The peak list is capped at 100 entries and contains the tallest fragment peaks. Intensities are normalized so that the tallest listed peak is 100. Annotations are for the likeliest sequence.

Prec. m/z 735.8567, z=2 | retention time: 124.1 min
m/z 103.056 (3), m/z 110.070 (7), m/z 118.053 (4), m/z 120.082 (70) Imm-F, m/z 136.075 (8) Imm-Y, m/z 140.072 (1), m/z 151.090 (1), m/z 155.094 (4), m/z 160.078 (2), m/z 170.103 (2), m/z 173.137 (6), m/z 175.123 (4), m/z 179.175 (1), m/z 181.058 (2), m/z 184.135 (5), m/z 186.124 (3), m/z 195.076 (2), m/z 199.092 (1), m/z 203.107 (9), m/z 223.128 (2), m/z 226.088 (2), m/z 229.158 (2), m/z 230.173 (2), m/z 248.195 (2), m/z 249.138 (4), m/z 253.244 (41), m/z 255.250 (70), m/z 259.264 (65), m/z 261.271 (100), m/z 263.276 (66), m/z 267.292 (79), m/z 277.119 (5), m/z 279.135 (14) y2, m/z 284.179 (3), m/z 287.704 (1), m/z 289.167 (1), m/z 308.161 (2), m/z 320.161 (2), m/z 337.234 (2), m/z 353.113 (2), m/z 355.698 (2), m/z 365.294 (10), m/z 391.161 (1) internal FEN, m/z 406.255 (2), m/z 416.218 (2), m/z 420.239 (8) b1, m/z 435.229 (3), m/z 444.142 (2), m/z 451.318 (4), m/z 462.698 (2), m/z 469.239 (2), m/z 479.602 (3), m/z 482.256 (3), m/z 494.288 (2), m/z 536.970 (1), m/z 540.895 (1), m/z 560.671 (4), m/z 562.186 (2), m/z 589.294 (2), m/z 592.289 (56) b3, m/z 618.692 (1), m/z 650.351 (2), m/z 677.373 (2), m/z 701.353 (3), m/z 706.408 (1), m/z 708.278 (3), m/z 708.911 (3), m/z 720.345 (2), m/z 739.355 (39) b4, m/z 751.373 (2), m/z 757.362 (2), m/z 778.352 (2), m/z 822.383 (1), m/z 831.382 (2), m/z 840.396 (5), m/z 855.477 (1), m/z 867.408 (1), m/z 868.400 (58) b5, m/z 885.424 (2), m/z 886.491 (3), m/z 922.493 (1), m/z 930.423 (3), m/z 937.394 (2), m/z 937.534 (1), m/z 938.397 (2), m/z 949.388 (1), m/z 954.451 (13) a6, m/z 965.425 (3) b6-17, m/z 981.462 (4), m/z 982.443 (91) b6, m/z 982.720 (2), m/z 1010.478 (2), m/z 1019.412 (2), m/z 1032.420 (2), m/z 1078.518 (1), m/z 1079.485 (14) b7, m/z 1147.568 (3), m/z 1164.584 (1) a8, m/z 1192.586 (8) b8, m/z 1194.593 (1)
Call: [+304.2071]-DGDFENPIPY (secure)
Modified residues: a TMTpro tag on the N-terminus
Calculated mass: 1469.6999 Da
Explained intensity: 38%
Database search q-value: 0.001
Neutral mass: 1469.699 Da
Peptide ends: one end was not made by the enzyme

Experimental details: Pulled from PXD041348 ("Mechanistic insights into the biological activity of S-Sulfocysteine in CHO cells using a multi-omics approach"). Sample organism: Cricetulus griseus. The digestion used trypsin. Instrument of acquisition: timsTOF Pro.